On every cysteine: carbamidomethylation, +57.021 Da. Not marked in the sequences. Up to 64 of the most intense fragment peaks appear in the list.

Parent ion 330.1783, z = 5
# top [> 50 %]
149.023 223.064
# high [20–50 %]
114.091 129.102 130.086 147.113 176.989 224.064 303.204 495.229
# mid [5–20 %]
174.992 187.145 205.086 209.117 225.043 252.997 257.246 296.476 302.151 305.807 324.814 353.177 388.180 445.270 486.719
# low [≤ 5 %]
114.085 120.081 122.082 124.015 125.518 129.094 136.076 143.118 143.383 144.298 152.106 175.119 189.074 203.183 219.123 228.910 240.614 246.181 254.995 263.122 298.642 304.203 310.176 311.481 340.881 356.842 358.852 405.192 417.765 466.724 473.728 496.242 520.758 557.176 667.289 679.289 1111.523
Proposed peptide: KGSDHAAQHGIELGVK
How sure: 0.99
Mods: none; Chemical formula: C70H115N23O23; Calculated mass: 1645.8536 Da; Backbone bonds with an ion: 8 of 15; Precursor neutral mass: 1645.855 Da; Stretches of unproven order: K1-D4, A7-H9, I11-L13
Fragment annotation:
129.10	y1-H2O
130.09	y1-NH3
147.11	y1
152.11	y3 2+
246.18	y2
263.12	b5 2+
298.64	b6 2+
303.20	y3
311.48	b9 3+
388.18	b4
466.72	b9 2+
486.72	b10-NH3 2+
495.23	b10 2+

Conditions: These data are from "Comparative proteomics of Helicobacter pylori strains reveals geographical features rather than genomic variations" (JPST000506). Recorded for this sample: organism: Helicobacter pylori. The enzyme used for digestion was trypsin.